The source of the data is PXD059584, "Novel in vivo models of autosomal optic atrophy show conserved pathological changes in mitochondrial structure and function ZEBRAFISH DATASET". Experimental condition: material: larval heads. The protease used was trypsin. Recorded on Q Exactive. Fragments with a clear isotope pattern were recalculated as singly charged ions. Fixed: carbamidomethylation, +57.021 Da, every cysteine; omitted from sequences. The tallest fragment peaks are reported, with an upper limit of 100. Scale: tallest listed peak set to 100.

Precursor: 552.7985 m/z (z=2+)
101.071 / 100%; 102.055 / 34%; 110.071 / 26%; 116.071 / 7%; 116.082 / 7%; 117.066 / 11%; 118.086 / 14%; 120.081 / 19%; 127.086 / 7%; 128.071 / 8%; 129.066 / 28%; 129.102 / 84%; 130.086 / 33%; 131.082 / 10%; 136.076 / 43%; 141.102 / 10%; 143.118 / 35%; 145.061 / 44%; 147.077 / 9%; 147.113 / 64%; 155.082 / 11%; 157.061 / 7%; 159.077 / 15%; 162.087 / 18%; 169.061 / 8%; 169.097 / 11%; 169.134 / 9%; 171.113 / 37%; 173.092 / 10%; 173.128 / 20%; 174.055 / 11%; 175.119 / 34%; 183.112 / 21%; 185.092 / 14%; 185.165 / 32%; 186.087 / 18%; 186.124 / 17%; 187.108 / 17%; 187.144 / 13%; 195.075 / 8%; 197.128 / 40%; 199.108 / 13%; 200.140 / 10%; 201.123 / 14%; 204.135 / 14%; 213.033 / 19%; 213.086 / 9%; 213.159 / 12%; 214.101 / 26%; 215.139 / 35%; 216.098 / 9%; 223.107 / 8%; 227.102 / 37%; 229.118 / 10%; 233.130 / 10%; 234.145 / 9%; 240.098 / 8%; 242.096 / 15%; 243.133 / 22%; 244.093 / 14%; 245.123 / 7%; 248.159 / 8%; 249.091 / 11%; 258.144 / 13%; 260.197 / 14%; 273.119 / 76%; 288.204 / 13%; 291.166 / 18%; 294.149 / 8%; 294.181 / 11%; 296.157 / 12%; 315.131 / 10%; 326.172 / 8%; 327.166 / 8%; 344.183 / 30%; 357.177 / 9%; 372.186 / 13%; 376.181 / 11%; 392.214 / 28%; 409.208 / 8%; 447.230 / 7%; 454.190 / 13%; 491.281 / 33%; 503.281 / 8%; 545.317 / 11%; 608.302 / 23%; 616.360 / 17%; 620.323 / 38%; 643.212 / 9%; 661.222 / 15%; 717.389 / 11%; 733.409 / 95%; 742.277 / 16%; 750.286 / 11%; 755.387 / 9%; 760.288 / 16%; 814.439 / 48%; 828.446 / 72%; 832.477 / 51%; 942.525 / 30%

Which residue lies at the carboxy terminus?
Lysine (K)

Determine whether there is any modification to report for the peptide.
Nope.

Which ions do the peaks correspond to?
[(147.113, "y1 +K"), (234.145, "y2 +S"), (291.166, "y3 +G"), (392.214, "y4 +T"), (491.281, "y5 +V"), (620.323, "y6 +E"), (733.409, "y7 +L"), (832.477, "y8 +V"), (145.061, "b2 +SG"), (273.119, "b3 +Q"), (372.186, "b4 +V"), (129.102, "y1-18"), (130.086, "y1-17"), (942.525, "y9-18"), (117.066, "a2"), (245.123, "a3"), (258.144, "VTG internal"), (101.071, "imm(Q)"), (102.055, "imm(E)")]

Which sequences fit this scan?
SGQVLEVTGSK, confident, 99%